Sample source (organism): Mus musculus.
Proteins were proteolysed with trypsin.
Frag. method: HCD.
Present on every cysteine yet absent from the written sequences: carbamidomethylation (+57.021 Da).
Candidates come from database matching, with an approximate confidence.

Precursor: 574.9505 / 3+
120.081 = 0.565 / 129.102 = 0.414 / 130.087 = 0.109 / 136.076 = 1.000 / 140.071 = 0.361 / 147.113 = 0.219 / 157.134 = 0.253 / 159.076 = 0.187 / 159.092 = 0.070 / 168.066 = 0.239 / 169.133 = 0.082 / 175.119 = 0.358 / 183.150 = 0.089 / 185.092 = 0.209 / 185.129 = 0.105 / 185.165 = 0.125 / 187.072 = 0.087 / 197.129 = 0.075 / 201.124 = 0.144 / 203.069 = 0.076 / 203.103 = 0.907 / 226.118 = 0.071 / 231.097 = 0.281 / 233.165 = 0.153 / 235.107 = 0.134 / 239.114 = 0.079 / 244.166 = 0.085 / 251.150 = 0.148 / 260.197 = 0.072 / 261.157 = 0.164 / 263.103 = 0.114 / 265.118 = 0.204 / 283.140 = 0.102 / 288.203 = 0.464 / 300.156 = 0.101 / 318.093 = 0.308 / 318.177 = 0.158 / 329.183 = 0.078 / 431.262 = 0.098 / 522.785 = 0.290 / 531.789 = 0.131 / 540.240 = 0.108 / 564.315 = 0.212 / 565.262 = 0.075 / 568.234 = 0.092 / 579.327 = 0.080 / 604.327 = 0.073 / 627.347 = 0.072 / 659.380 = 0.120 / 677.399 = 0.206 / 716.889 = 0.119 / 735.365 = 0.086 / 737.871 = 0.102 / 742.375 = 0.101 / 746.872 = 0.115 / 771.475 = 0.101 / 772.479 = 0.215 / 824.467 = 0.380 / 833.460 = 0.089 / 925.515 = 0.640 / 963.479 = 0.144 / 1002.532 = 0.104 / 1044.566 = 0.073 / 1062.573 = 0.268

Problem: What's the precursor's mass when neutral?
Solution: Neutral mass = 3 × (m/z − 1.00728) = 1721.830 Da.

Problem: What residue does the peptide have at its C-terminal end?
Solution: It is arginine (R).

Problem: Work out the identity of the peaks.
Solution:
mz,ion
175.119,y1 +R
288.203,y2 +I
564.315,y4 +FE
677.399,y5 +L
824.467,y6 +F
925.515,y7 +T
1062.573,y8 +H
531.789,y8(2+)
746.872,y12(2+)
231.097,b2 +TE
1044.566,y8-H2O
522.785,y8-H2O(2+)
579.327,y9-H2O(2+)
737.871,y12-H2O(2+)
203.103,a2
239.114,internal-HT
251.150,internal-LH
318.093,internal-SDD
120.081,Imm-F

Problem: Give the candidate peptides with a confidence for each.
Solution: TESDDLHTFLFEIR
Match confidence: 99%
Probable co-eluting peptide: AIDLMNALMR (2+, m/z 574.30): b2 185.129, b3 300.156, y5 604.327, y6 735.365, y8 963.479